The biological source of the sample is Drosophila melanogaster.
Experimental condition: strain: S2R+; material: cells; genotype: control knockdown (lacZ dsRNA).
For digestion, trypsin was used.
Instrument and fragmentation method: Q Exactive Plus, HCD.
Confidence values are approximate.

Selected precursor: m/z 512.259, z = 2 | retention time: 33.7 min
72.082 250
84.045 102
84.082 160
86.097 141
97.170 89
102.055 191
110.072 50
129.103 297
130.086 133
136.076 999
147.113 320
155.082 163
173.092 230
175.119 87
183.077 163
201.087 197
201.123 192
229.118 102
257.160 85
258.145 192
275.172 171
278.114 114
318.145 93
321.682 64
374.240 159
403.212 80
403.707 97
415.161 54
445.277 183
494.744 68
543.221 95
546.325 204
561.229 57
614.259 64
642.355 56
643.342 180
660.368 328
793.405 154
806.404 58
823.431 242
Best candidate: EAYNTAVQK, probability 0.99
Theoretical neutral mass: 1022.5033 Da
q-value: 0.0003
Source protein: Membrane-associated protein Hem (Hem, P55162)
Protein's organism: Drosophila melanogaster
Interpreted peaks: y1 at 147.11, y2 at 275.17, y3 at 374.24, y4 at 445.28, y5 at 546.33, y6 at 660.37, y7 at 823.43, b2 at 201.09, y1-H2O at 129.10, y1-NH3 at 130.09, y2-H2O at 257.16, y2-NH3 at 258.15, y6-H2O at 642.36, y6-NH3 at 643.34, y6-H2O 2+ at 321.68, y7-NH3 at 806.40, y7-H2O 2+ at 403.21, y7-NH3 2+ at 403.71, b2-H2O at 183.08, b5-H2O at 561.23, a1 at 102.06, a2 at 173.09, YN internal at 278.11, immonium V at 72.08, immonium E-H2O at 84.05, immonium K-NH3 at 84.08, immonium Y at 136.08